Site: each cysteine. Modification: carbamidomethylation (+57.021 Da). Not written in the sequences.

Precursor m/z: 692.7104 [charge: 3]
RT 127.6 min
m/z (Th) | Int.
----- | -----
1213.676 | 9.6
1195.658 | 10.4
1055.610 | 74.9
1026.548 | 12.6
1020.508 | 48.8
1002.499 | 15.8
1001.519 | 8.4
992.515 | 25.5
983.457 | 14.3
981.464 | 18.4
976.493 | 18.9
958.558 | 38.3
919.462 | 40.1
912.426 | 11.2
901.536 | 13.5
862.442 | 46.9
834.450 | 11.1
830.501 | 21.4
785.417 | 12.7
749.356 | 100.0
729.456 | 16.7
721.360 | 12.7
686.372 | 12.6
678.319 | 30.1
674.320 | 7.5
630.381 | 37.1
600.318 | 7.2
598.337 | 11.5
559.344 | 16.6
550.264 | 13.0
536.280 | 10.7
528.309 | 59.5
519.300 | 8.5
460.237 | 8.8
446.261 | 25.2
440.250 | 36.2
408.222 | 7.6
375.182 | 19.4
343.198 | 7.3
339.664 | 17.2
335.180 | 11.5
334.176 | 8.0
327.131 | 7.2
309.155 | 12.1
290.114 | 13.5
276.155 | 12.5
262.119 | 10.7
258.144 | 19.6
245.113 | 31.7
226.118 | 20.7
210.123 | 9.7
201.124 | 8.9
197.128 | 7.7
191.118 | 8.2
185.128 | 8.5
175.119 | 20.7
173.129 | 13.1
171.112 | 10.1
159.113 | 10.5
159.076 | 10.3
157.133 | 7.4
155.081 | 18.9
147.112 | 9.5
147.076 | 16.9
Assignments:
m/z 147.112: y1+
m/z 550.264: b4+
m/z 678.319: b5+
m/z 339.664: b5++
m/z 749.356: b6+
m/z 375.182: b6++
m/z 862.442: b7+
m/z 919.462: b8+
m/z 460.237: b8++
m/z 1020.508: b9+
m/z 258.144: y2-NH3+
m/z 1002.499: b9-H2O+
m/z 721.360: a6+
m/z 834.450: a7+
m/z 992.515: a9+
m/z 343.198: internal-ALGT
Interpretation: RETYQALGTPGSSVAVAIQK
Conf.: strong
Formula: C90H150N26O30
Calculated mass: 2075.1011 Da
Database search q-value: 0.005
Observed mass: 2075.109 Da
Cleavage: one end was not made by the enzyme

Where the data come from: The sample was digested using trypsin. The fragmentation method was HCD, and the measurements were made on Q Exactive.